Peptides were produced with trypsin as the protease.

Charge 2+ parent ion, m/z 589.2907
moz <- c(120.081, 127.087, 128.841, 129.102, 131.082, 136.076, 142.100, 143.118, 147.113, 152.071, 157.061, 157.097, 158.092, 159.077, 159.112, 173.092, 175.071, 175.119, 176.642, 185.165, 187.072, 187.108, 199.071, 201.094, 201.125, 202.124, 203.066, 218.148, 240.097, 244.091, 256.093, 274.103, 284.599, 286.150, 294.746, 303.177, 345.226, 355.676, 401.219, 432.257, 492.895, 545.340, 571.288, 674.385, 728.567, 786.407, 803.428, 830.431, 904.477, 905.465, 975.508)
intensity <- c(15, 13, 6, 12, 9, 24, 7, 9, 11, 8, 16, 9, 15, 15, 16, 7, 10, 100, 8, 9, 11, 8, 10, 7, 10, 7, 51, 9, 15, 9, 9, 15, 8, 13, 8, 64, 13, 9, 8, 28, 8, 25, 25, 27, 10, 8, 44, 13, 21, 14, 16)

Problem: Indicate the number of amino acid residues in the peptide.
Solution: It contains 11 residues.

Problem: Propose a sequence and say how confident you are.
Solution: SDATEEISAVR
Match confidence: confident

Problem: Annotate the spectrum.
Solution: internal SA-CO = 131.082; y1-NH3 = 158.092; internal SA = 159.077; internal AT = 173.092; a2 = 175.071; y1 = 175.119; internal DA = 187.072; internal IS = 201.125; b2 = 203.066; b3-H2O = 256.093; b3 = 274.103; y3 = 345.226; y4 = 432.257; y5 = 545.340; y6 = 674.385; y7-NH3 = 786.407; y7 = 803.428; y8 = 904.477; y9 = 975.508

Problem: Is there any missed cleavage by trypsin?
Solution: Zero missed sites.